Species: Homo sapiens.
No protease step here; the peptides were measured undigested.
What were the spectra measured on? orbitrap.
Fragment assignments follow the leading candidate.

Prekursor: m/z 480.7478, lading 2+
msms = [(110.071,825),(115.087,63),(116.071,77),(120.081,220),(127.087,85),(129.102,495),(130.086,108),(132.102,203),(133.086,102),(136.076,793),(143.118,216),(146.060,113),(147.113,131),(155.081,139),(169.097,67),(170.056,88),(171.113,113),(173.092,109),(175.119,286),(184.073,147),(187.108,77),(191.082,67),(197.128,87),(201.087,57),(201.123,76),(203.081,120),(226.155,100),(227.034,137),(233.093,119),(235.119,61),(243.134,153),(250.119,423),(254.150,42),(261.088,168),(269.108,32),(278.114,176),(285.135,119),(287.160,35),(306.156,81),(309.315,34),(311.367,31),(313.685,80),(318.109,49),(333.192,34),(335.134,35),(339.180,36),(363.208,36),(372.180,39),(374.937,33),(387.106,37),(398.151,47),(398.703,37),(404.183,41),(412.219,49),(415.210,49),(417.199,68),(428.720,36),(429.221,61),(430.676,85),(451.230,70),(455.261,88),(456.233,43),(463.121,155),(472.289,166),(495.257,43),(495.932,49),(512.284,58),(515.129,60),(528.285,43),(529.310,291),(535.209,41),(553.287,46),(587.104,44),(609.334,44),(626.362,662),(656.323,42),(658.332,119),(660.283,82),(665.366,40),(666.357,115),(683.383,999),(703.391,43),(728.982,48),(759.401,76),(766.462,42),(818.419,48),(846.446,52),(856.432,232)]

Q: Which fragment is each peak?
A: 127.087 is internal GP-28; 136.076 is Imm-Y; 155.081 is internal GP; 175.119 is y1; 201.123 is internal SL; 250.119 is a2; 261.088 is b2-17; 278.114 is b2; 313.685 is y6(2+); 318.109 is b3-17; 333.192 is y7-18(2+); 335.134 is b3; 415.210 is y8-17(2+); 455.261 is y4-17; 472.289 is y4; 512.284 is y5-17; 529.310 is y5; 609.334 is y6-17; 626.362 is y6; 666.357 is y7-17; 683.383 is y7; 846.446 is y8

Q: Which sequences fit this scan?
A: NYGPGPSLR 99%

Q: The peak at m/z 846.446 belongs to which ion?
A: The peak at m/z 846.446 is the ion y8, which here means the last 8 residues (YGPGPSLR), charge 1+.

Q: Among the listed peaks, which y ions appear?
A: y1, y4, y5, y6, y7 and y8.